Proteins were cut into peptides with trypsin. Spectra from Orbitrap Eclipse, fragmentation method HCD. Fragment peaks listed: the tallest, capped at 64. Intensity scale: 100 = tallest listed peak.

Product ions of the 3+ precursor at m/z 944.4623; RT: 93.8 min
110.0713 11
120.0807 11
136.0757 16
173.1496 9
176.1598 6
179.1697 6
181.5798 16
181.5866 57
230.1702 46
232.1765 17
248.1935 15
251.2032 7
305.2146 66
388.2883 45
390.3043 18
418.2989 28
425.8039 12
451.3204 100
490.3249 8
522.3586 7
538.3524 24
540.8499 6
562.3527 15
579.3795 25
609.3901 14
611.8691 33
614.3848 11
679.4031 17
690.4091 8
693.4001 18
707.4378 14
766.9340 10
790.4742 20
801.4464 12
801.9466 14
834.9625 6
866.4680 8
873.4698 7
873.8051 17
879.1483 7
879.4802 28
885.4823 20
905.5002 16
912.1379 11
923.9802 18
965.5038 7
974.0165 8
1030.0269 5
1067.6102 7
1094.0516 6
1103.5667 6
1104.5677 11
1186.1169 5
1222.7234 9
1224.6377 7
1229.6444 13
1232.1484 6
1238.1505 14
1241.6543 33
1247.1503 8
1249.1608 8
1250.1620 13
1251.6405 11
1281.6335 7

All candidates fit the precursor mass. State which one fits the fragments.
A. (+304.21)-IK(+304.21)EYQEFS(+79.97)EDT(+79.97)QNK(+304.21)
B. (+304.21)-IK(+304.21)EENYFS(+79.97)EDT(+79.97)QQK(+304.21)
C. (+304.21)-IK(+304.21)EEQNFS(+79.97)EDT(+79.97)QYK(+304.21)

B ((+304.21)-IK(+304.21)EENYFS(+79.97)EDT(+79.97)QQK(+304.21)).

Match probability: 99%
Labelled peaks: {"451.3204": "y1", "305.2146": "tag ion", "611.8691": "b5²⁺", "418.2989": "b1", "579.3795": "y2", "790.4742": "y4-H3PO4", "390.3043": "a1", "693.4001": "b6²⁺", "905.5002": "y5-H3PO4", "136.0757": "imm(Y)", "562.3527": "y2-NH3", "801.9466": "b8-H3PO4²⁺ iso1", "707.4378": "y3", "801.4464": "b8-H3PO4²⁺", "425.8039": "b2²⁺", "120.0807": "imm(F)", "766.9340": "b7²⁺", "1222.7234": "b5", "490.3249": "b3²⁺", "690.4091": "y3-NH3"}